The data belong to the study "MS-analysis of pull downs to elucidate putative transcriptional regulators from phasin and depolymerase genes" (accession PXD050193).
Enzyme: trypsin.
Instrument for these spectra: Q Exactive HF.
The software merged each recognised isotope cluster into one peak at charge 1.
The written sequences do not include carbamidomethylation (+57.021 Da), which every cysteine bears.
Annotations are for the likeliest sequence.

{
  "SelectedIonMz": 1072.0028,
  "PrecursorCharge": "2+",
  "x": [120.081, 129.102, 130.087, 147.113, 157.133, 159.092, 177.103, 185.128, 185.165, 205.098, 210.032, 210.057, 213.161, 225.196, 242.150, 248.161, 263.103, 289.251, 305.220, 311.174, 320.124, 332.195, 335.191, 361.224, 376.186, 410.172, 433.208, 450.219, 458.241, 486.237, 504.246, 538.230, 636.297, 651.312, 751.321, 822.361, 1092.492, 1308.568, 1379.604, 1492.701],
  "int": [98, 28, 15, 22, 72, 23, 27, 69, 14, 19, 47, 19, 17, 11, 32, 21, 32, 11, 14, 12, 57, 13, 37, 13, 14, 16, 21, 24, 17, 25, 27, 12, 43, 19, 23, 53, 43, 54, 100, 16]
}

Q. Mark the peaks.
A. 147.113 [y1 +K], 248.161 [y2 +T], 335.191 [y3 +S], 450.219 [y4 +D], 636.297 [y5 +W], 751.321 [y6 +D], 822.361 [y7 +A], 1092.492 [y10 +GNV], 1308.568 [y12 +SE], 1379.604 [y13 +A], 1492.701 [y14 +I], 185.128 [b2 +AL], 242.150 [b3 +G], 504.246 [b5 +FD], 651.312 [b6 +F], 129.102 [y1-H2O], 130.087 [y1-NH3], 486.237 [b5-H2O], 157.133 [a2], 177.103 [internal-GF-CO], 205.098 [internal-GF], 263.103 [internal-FD], 320.124 [internal-GFD], 332.195 [internal-FIA], 376.186 [internal-DFI], 410.172 [internal-FDF], 433.208 [internal-LGFD], 120.081 [imm(F)], 159.092 [imm(W)]

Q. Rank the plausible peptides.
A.
#1 ALGFDFIASEGNVADWDSTK [near certain, 99%]

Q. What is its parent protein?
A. Acetoacetyl-CoA reductase (phaB, P14697), residues 50 to 69.

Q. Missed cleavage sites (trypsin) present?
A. There are none.